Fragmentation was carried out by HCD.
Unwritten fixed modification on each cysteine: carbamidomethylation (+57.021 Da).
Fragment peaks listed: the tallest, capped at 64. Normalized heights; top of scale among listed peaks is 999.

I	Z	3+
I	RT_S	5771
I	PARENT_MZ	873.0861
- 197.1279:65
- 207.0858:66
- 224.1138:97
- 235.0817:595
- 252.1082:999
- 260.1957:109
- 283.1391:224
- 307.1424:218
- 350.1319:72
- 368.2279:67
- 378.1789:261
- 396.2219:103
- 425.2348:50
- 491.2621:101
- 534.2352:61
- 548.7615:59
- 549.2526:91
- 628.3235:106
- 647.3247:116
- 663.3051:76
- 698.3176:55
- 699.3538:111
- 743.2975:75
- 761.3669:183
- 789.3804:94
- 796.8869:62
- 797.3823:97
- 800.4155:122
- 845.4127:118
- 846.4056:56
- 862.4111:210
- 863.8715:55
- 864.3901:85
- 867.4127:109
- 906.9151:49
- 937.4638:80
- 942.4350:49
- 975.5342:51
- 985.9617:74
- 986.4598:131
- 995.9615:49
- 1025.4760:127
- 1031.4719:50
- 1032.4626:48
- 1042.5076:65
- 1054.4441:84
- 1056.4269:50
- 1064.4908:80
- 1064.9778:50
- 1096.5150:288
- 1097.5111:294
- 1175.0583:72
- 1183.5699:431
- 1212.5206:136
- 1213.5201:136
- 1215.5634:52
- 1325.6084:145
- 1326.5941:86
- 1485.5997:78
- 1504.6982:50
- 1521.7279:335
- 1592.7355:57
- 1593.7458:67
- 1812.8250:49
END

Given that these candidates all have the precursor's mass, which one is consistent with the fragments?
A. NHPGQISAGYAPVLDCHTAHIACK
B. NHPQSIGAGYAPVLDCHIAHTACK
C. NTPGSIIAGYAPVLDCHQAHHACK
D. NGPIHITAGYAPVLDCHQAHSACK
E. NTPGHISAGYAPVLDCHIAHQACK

Answer: A

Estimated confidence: very high, 99%
Annotated peaks:
197.1279 → internal PV
224.1138 → a2
235.0817 → b2-NH3
252.1082 → b2
283.1391 → internal PGQ
307.1424 → y2
378.1789 → y3
396.2219 → internal PGQI
425.2348 → internal PVLD
491.2621 → y4
534.2352 → b5
548.7615 → b11^2
549.2526 → y9^2
628.3235 → y5
647.3247 → b6
663.3051 → y11^2
699.3538 → y6
761.3669 → y13^2
789.3804 → y22^3
796.8869 → y14^2
797.3823 → y14^2 M+1
800.4155 → y7
862.4111 → b9
867.4127 → precursor-NH3^3
906.9151 → y16^2
937.4638 → y8
942.4350 → y17^2
985.9617 → y18^2
986.4598 → b19-H2O^2
1025.4760 → b10
1042.5076 → y19^2
1096.5150 → b11
1097.5111 → b11 M+1
1175.0583 → y22-NH3^2
1183.5699 → y22^2
1212.5206 → y10
1213.5201 → y10 M+1
1325.6084 → y11
1504.6982 → y13-NH3
1521.7279 → y13
1812.8250 → y16